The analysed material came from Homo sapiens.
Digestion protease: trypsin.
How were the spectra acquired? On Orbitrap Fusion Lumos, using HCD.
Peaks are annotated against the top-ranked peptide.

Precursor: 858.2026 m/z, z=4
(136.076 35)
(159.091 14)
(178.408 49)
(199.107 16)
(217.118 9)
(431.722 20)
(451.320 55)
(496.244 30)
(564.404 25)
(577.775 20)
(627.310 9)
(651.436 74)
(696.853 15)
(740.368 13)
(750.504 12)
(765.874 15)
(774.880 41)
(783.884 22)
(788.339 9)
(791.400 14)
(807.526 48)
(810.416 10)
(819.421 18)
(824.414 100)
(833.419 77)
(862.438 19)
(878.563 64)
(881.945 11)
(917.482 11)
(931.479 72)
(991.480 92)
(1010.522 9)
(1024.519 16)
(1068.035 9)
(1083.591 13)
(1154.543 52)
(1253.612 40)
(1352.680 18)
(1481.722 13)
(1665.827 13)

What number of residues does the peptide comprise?
Peptide length = 27 residues.

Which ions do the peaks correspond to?
451.32 = y1 +K[+304.2071]; 564.40 = y2 +L; 651.44 = y3 +S; 750.50 = y4 +V; 807.53 = y5 +G; 878.56 = y6 +A; 1083.59 = b7; 696.85 = b10^2 +HGD; 740.37 = b11^2 +S; 783.88 = b12^2 +S; 1665.83 = b13 +V; 833.42 = b13^2; 881.95 = b14^2 +P; 931.48 = b15^2 +V; 1024.52 = b16^2 +W; 1068.04 = b17^2 +S; 774.88 = b12-H2O^2; 824.41 = b13-H2O^2; 1481.72 = b26-NH3^2; 159.09 = immonium W

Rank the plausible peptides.
[+304.2071]-HGWVLGEHGDSSVPVWSGM[+15.9949]NVAGVSLK[+304.2071]
How sure: 0.99

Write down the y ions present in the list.
y1, y2, y3, y4, y5 and y6.